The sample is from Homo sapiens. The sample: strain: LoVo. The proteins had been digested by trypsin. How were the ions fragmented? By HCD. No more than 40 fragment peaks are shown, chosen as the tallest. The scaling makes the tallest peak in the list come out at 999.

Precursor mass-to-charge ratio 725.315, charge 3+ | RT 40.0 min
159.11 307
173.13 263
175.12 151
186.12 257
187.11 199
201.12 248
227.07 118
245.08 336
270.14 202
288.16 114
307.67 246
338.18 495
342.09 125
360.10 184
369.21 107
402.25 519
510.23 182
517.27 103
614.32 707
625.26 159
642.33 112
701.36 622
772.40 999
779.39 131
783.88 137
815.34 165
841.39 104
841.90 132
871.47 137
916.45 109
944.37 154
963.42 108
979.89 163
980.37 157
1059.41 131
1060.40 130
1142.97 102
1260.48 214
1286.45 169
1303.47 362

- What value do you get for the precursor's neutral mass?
  That works out to 2172.923 Da: (m/z − 1.00728) × 3.

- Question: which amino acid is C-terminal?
  Arginine (R).

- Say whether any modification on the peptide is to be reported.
  Yes, it is modified: carbamylation on the N-terminus.

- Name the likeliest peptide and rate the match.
  (carb)-HFKDEDEDEDVASPDGLGR
Match probability: 99%
Next best: nothing close

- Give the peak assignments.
  175.12	y1
402.25	y4
517.27	y5
614.32	y6
307.67	y6^2+
701.36	y7
772.40	y8
871.47	y9
815.34	b6
944.37	b7
1059.41	b8
1303.47	b10
1286.45	b10-17
227.07	internal DE-18
245.08	internal DE
342.09	internal DED-18
360.10	internal DED

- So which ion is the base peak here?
  m/z 772.40 = y8; the last 8 residues (ASPDGLGR), charge 1+.